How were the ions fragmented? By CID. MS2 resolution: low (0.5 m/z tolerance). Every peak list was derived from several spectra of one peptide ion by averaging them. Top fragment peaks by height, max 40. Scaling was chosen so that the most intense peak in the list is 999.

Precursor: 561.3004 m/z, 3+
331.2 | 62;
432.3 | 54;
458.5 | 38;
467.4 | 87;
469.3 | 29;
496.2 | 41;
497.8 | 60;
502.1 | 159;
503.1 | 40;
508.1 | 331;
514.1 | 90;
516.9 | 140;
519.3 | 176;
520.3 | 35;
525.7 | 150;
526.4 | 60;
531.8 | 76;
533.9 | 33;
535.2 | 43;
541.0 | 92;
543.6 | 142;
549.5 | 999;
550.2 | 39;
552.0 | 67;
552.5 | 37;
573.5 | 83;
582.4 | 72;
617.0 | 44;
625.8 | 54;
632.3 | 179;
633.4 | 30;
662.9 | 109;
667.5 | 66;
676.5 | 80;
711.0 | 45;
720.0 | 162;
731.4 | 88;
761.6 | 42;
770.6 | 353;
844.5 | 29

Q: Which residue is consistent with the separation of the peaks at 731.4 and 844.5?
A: The observed gap, 113.1, agrees with the residue mass of leucine or isoleucine (L/I), 113.1.

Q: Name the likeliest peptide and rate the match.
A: AATNGGAHGTLVLSTSPK (0.99)

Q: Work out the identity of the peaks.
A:
- 331.2: y3
- 432.3: y4
- 519.3: y5
- 632.3: y6
- 731.4: y7
- 844.5: y8
- 502.1: y10++
- 662.9: y14++
- 770.6: y16++
- 514.1: y16+++
- 525.7: b12++
- 582.4: b13++
- 676.5: b15++
- 508.1: y16-H2O+++
- 467.4: b11-H2O++
- 516.9: b12-H2O++
- 573.5: b13-H2O++
- 720.0: y15++ or b16++
- 520.3: y5 iso1
- 633.4: y6 iso1

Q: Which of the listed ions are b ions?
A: b12, b13 and b15.